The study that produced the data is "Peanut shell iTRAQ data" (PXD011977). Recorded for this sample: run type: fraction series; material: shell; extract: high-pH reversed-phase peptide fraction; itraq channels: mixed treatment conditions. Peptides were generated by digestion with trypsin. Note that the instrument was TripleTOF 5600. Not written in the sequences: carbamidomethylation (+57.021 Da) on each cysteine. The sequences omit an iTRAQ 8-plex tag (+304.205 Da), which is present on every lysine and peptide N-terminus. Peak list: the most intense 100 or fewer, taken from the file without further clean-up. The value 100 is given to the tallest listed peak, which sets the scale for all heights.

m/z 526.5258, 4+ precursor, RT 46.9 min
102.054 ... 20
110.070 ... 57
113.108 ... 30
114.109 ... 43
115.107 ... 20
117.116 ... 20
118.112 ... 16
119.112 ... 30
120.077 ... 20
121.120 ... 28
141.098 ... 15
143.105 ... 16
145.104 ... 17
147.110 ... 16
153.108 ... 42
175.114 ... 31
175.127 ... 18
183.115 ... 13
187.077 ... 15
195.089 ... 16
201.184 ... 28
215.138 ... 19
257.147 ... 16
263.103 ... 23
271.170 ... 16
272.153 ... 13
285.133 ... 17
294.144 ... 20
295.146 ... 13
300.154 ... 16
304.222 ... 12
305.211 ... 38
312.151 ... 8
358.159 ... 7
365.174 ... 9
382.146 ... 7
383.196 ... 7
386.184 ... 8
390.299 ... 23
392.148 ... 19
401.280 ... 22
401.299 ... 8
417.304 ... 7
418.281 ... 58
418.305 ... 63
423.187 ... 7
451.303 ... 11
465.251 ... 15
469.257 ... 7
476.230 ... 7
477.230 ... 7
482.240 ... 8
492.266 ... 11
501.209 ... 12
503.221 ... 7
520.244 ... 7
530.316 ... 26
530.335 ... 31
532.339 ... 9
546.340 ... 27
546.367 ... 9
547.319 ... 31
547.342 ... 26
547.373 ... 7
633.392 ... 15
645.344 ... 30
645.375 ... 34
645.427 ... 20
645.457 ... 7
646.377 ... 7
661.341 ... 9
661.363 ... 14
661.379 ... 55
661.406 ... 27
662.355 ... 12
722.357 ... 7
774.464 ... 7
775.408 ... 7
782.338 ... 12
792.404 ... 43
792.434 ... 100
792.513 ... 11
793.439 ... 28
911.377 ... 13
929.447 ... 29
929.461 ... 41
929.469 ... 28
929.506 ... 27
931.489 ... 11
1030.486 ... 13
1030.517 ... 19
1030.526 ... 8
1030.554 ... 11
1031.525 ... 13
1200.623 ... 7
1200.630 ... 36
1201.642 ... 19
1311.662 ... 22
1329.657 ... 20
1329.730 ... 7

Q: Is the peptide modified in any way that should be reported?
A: Negative.

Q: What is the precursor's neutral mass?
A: A neutral mass of 2102.074 Da follows from (m/z − 1.00728) × 4.

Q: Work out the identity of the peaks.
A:
m/z 102.05: immonium E
m/z 110.07: immonium H
m/z 113.11: reporter ion
m/z 114.11: reporter ion
m/z 115.11: reporter ion
m/z 117.12: reporter ion
m/z 118.11: reporter ion
m/z 119.11: reporter ion
m/z 121.12: reporter ion
m/z 271.17: y2-NH3
m/z 300.15: int. IEG
m/z 305.21: cleaved tag
m/z 358.16: int. DEI
m/z 390.30: a1
m/z 401.28: y3
m/z 465.25: y7++
m/z 501.21: int. THFD
m/z 530.34: y4
m/z 633.39: a3
m/z 645.34: y5
m/z 661.38: b3
m/z 774.46: b4
m/z 775.41: y6-NH3
m/z 792.43: y6
m/z 793.44: y6 M+1
m/z 929.47: y7
m/z 1030.53: y8
m/z 1200.63: y10
m/z 1201.64: y10 M+1
m/z 1311.66: y11-H2O
m/z 1329.66: y11

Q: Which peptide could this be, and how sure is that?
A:
- IENIEGLTHFDEILR | 99%

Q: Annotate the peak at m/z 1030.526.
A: The ion at m/z 1030.526 is y8, corresponding to the last 8 residues (THFDEILR), charge 1+.

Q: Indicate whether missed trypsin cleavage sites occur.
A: No site was missed.